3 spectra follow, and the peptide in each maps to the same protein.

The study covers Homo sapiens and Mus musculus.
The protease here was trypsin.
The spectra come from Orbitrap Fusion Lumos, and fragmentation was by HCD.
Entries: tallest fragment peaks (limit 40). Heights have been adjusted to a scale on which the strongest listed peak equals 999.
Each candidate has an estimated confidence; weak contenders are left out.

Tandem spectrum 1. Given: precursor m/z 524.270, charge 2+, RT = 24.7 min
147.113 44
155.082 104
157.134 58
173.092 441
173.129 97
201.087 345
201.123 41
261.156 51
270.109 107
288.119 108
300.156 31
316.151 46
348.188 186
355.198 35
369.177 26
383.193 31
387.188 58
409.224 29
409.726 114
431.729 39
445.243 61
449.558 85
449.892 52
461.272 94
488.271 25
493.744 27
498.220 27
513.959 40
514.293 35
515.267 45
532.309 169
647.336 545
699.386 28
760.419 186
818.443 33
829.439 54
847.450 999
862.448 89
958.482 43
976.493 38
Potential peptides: {"AESIDALSNK": "99%"}
Peak annotations:
ion	m/z
y8	847.45
y6	647.34
a2	173.09
b2	201.09
y3	348.19
y7	760.42
y5	532.31
b3	288.12
b3-H2O	270.11
internal SI-CO	173.13
y4	461.27
internal SIDA	387.19
y8-H2O	829.44
y2	261.16
internal SID	316.15
precursor-H2O^2	515.27
y1	147.11
y9-H2O	958.48
internal SI	201.12
y9	976.49
internal IDA	300.16
b4-H2O	383.19
b5-H2O	498.22

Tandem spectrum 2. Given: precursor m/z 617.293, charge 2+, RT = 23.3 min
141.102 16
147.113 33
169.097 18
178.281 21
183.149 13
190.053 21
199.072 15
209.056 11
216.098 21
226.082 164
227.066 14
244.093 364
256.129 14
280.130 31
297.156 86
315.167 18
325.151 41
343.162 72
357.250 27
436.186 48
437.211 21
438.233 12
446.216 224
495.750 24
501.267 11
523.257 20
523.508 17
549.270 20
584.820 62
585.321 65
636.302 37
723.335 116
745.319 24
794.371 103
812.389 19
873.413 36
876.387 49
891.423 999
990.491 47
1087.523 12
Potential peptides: {"ENVPASSLC[Carbamidomethyl]EK": "99%"}
Peak annotations:
ion	m/z
y8	891.42
b2	244.09
y8^2	446.22
b2-H2O	226.08
y6	723.34
y7	794.37
b3	343.16
y3	436.19
y9	990.49
b3-H2O	325.15
y5	636.30
y8-H2O	873.41
y1	147.11
y9^2	495.75
y8-H2O^2	437.21
a2	216.10
y4	549.27
internal PA	169.10
a3	315.17
internal PA-CO	141.10
internal PAS	256.13
b2-NH3	227.07

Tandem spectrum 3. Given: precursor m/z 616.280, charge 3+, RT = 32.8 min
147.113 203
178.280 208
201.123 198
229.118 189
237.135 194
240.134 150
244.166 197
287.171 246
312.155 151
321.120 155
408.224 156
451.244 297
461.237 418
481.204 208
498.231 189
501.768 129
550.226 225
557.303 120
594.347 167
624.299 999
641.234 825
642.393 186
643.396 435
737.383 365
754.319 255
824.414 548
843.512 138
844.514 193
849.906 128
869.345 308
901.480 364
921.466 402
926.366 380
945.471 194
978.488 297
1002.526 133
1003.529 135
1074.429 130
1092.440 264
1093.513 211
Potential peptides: {"HVDEC[Carbamidomethyl]LDGPSISENFK": "99%"}
Peak annotations:
ion	m/z
y5	624.30
b5	641.23
y7	824.41
y8^2	461.24
y8	921.47
b8	926.37
y6	737.38
b7	869.35
y9	978.49
b10-H2O	1092.44
b6	754.32
y10	1093.51
b4	481.20
y1	147.11
internal SI	201.12
b2	237.14
internal LD	229.12
y3	408.22
b5^2	321.12

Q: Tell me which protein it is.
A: DNA polymerase kappa (POLK, Q9UBT6, Homo sapiens).

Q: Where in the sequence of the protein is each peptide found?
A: HVDECLDGPSISENFK (642-657), ENVPASSLCEK (673-683), AESIDALSNK (713-722).

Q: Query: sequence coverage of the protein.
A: 4% of the protein: 37 of 870 residues.